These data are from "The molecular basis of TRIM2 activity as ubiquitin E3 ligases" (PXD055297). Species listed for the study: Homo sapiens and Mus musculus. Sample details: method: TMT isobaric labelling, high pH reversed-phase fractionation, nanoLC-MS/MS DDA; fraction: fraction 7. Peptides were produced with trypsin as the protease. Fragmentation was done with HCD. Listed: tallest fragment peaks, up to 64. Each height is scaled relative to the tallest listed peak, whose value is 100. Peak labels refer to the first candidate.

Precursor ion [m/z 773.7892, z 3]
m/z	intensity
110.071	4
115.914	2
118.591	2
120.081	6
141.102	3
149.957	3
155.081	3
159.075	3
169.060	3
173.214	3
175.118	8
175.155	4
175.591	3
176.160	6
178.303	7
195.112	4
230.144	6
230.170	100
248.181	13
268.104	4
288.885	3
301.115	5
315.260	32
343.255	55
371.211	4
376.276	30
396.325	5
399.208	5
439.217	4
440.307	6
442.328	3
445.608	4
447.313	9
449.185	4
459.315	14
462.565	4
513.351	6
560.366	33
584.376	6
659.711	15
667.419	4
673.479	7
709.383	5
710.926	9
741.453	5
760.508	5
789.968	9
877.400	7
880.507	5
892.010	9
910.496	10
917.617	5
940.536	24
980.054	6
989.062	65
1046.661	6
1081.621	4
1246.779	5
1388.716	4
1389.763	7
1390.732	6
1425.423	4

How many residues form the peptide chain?
Length: 16 residues.

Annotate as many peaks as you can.
cleaved tag	230.170
y15++	989.062
b1	343.255
y3	560.366
a1	315.260
y1	376.276
y14++	940.536
y15+++	659.711
y4++	459.315
y13++	892.010
y9++	710.926
y11++	789.968
y15-H2O++	980.054
b2	440.307
imm F	120.081
y5	1046.661
b5	741.453
b13++	880.507
y4	917.617
y7	1246.779
PP internal	195.112
y8++	667.419
PG internal	155.081

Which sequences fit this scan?
(tmt)-LPPGFSASSTVEK(tmt)PSK(tmt)
Estimated confidence: almost certain